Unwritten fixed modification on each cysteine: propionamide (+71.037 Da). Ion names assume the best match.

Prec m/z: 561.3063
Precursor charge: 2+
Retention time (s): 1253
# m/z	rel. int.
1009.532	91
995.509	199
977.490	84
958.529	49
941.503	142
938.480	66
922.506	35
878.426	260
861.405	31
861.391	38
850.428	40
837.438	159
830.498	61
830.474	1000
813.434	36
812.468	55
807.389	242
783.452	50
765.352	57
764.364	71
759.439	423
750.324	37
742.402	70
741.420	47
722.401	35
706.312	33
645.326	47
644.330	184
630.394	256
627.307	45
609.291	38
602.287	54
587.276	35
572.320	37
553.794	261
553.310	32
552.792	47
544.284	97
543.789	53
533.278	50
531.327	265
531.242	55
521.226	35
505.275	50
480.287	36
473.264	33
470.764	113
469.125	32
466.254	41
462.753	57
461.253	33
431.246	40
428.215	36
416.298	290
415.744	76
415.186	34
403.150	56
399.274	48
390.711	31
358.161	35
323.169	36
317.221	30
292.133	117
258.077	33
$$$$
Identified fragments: y3 416.298 | y4 531.327 | y5 630.394 | y6 759.439 | y7 830.474 | y7^2+ 415.744 | y8 958.529 | b2 292.133 | b6 706.312 | y3-NH3 399.274 | y6-H2O 741.420 | y6-NH3 742.402 | y7-H2O 812.468 | y7-NH3 813.434 | y8-NH3 941.503 | y8-H2O^2+ 470.764 | precursor-NH3^2+ 552.792 | internal AEVD 415.186 | internal QAEV 428.215
ID: YQAEVDKLR (0.99)
PTMs: none
Precursor error: +9.2 ppm
Matched intensity: 50%
Backbone bonds with an ion: 6 of 8
Source protein: CAP-Gly domain-containing linker protein 2 (CLIP2, Q9UDT6)
Species: Homo sapiens
Specificity: one end was not made by the enzyme

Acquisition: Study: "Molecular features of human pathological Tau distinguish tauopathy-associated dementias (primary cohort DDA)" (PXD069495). Sample: Homo sapiens. The digest was prepared with trypsin. Instrument used: timsTOF Pro.